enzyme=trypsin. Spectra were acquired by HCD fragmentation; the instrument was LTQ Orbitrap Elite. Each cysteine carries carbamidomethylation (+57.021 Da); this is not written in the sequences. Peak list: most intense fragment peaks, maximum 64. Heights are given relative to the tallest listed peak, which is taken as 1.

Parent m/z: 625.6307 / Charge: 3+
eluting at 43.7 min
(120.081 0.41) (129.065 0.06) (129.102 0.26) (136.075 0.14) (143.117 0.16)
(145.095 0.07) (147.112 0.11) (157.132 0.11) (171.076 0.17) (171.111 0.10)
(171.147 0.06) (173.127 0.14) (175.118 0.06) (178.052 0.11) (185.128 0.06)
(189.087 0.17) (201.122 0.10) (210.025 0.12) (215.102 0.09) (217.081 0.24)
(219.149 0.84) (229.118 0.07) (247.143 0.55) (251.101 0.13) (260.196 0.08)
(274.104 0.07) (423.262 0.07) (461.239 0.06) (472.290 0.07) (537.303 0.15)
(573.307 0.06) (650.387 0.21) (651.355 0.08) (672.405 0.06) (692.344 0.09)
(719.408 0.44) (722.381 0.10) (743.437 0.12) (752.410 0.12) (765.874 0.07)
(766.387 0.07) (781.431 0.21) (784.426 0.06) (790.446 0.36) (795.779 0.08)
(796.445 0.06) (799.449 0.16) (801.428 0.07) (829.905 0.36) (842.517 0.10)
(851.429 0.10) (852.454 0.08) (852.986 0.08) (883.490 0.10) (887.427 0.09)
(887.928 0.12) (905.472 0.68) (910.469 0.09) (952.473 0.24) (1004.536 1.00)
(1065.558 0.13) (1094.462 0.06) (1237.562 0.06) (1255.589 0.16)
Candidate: TDGAFKDETEMLNYLK - 99%
Modifications: none
Elemental formula: C82H127N19O29S
Precursor error: -3.5 ppm
Matched intensity: 30%
Order not shown by the fragments: D7-T9
What each peak is:
y1: 147.112
y2: 260.196
y3: 423.262
y4: 537.303
y5: 650.387
y6: 781.431
y7: 910.469
y10: 1255.589
y11++: 692.344
y12++: 765.874
y14++: 829.905
y15++: 887.427
b2: 217.081
b3: 274.104
b10: 1094.462
y1-H2O: 129.102
y10-H2O: 1237.562
a2: 189.087
immonium F: 120.081
immonium Y: 136.075
y15++ M+1: 887.928
Apparently also in the isolation window: FVVDAPFNTLK (2+), giving b2 247.143, b4 461.239, y6 719.408, y7 790.446, y8 905.472, y9 1004.536